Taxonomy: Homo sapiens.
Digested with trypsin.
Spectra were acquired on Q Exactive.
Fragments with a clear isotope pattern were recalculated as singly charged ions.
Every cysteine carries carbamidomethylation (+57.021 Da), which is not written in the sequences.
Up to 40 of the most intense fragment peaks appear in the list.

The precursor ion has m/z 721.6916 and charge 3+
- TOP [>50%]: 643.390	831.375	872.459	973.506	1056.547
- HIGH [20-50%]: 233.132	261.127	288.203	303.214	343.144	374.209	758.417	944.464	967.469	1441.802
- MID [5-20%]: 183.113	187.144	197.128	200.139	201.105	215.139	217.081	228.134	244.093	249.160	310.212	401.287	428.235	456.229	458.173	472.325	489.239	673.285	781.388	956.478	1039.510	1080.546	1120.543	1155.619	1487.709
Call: M[+15.9949]LLDPMGGIVM[+15.9949]TNDGNAILR, probability 99%
Molecular formula: C90H155N25O30S3 | Bond coverage: 13 of 19 | Protein match: T-complex protein 1 subunit gamma (CCT3, P49368) | Measured neutral mass: 2162.053 Da | Order not shown by the fragments: M1-L2, P5-G8, G15-N16, L19-R20
Identified fragments: b2-CH4SO 197.128; int. GGI 228.134; a2 233.132; b2 261.127; y2 288.203; b3-CH4SO 310.212; int. PMGG 343.144; b3 374.209; y3 401.287; int. PMGGI 456.229; y4 472.325; b4 489.239; y6 643.390; y7 758.417; b8 831.375; y8 872.459; b9 944.464; y9-NH3 956.478; y9 973.506; y10-CH4SO 1056.547; y10 1120.543; y11-CH4SO 1155.619